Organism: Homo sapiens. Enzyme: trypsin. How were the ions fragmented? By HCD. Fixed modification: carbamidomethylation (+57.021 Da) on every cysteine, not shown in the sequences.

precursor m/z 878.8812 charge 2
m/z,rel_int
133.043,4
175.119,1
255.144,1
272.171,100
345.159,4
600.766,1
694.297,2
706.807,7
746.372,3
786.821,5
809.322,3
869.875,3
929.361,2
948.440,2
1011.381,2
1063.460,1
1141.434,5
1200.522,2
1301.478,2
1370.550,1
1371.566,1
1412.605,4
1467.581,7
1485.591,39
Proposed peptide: ALCPDHDSDSSGKDPR
ID confidence: 0.99
Molecular formula: C69H109N23O29S
Precursor mass error: -0.2 ppm
Explained intensity: 95%
Cleavages seen: 9 of 15
Protein: Zinc transporter ZIP6 (SLC39A6, Q13433)
Neutral mass: 1755.748 Da
Order taken from the database: A1-L2, P4-D5, S8-D9, S10-K13
Fragment annotation:
133.043,Imm-C(cam)
175.119,y1
255.144,y2-NH3
272.171,y2
345.159,b3
600.766,y11 2+
694.297,b6
706.807,y13 2+
746.372,y7
786.821,y14 2+
809.322,b7
869.875,prec-H2O 2+
948.440,y9
1011.381,b9
1063.460,y10
1200.522,y11
1370.550,b13
1412.605,y13
1467.581,b14-H2O
1485.591,b14